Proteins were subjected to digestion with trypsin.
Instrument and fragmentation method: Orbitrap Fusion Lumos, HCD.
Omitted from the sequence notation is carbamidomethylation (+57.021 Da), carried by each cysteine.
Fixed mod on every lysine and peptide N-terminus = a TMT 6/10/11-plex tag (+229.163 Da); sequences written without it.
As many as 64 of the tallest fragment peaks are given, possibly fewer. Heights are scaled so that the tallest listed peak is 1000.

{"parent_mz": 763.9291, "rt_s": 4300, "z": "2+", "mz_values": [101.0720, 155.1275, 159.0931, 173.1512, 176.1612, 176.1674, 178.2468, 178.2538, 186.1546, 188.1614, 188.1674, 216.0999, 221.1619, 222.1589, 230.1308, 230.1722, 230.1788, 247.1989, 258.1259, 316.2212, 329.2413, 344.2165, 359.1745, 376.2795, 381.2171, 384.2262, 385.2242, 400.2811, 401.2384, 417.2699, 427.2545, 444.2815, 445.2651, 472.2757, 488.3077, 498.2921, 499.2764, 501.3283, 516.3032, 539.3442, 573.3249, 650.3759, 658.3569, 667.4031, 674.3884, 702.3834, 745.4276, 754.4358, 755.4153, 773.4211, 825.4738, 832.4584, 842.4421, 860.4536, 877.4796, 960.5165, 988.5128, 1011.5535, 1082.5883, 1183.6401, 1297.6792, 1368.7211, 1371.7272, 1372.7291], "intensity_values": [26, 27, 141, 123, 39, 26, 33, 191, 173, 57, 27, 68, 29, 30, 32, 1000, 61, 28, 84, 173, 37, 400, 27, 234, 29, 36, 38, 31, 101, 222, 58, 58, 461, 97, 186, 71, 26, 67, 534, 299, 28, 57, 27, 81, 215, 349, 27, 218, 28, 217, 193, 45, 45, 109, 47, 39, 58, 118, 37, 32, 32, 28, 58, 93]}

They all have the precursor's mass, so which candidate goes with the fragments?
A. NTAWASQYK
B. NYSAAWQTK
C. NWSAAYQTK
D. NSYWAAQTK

Selected: A, NTAWASQYK. Ion matches (b and y): 15 for A, 3 for B, 4 for C and 3 for D.

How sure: 0.99
Assigned peaks: 101.0720 Imm-Q, 159.0931 Imm-W, 216.0999 internal-SQ, 230.1308 internal-AW-CO, 230.1722 cleaved tag, 258.1259 internal-AW, 316.2212 a1, 344.2165 b1, 359.1745 internal-TAW, 376.2795 y1, 417.2699 a2, 427.2545 b2-H2O, 445.2651 b2, 488.3077 a3, 498.2921 b3-H2O, 499.2764 b3-NH3, 516.3032 b3, 539.3442 y2, 650.3759 y3-NH3, 667.4031 y3, 674.3884 a4, 702.3834 b4, 745.4276 a5, 754.4358 y4, 755.4153 prec-NH3^2+, 773.4211 b5, 825.4738 y5, 832.4584 a6, 842.4421 b6-H2O, 860.4536 b6, 960.5165 a7, 988.5128 b7, 1011.5535 y6, 1082.5883 y7, 1183.6401 y8